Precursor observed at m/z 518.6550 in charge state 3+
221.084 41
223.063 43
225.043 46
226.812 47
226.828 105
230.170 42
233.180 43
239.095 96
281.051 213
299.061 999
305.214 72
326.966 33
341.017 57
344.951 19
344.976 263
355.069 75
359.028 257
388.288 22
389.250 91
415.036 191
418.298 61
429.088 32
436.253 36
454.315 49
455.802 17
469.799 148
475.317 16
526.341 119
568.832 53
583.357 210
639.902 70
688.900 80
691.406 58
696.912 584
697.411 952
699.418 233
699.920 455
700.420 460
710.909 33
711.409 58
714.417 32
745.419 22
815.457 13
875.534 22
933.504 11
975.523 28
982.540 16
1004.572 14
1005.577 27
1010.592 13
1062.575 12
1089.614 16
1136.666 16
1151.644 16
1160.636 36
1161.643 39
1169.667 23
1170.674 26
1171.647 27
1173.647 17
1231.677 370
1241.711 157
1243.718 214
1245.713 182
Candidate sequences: {"(tmtpro)-LGK(tmtpro)EEITR": 0.90}
Theoretical neutral mass: 1552.9434 Da
Precursor mass error: -0.1 ppm
Matched intensity: 8%
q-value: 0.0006
Protein's organism: Bdellovibrio bacteriovorus
Residues the ladder does not order: T7-R8
What each peak is: {"tag ion": 305.214, "y3": 389.250, "b1": 418.298, "b3^2": 454.315, "b2": 475.317, "y7^2": 568.832, "b5^2": 583.357, "b6^2": 639.902, "y7": 1136.666}

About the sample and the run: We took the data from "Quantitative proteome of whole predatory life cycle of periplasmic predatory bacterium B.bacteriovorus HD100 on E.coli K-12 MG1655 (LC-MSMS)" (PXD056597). The sample originates from Bdellovibrio bacteriovorus HD100. Experimental condition: strain: HD100 and K-12 MG1655; material: cell pellet; genotype: wild type; medium: Ca/HEPES buffer. The peptides result from digestion with trypsin. Mass spectrometer: Orbitrap Fusion Lumos.